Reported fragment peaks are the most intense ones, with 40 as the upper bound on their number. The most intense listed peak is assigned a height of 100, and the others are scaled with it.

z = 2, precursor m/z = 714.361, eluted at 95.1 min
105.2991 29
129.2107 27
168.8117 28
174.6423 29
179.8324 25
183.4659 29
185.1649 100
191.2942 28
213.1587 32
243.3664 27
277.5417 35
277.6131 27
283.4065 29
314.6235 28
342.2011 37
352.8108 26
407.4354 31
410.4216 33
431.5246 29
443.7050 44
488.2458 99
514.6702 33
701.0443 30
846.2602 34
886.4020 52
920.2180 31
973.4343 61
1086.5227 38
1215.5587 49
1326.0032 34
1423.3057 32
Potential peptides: {"VIEISPWDPESR": "90%"}
PTMs: none; Calculated mass: 1426.7092 Da; Share of listed intensity explained: 44%; Backbone bonds with an ion: 5 of 11; Protein: DnaJ homolog subfamily C member 3 (dnajc3b, A0A671UVA5); Protein positions: 178-189; Organism: Sparus aurata
Explained peaks:
105.2991 29 n/a
129.2107 27 n/a
168.8117 28 n/a
174.6423 29 n/a
179.8324 25 n/a
183.4659 29 n/a
185.1649 100 a2
191.2942 28 n/a
213.1587 32 b2
243.3664 27 n/a
277.5417 35 n/a
277.6131 27 n/a
283.4065 29 n/a
314.6235 28 n/a
342.2011 37 b3
352.8108 26 n/a
407.4354 31 n/a
410.4216 33 n/a
431.5246 29 n/a
443.7050 44 y7++
488.2458 99 y4
514.6702 33 n/a
701.0443 30 n/a
846.2602 34 n/a
886.4020 52 y7
920.2180 31 n/a
973.4343 61 y8
1086.5227 38 y9
1215.5587 49 y10
1326.0032 34 n/a
1423.3057 32 n/a

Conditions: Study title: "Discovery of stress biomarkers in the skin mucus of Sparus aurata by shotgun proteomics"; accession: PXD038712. This one is from Sparus aurata. Conditions of this sample: material: skin mucus; treatment: hypoxia. Protein digestion was performed with trypsin. MS instrument: Q Exactive.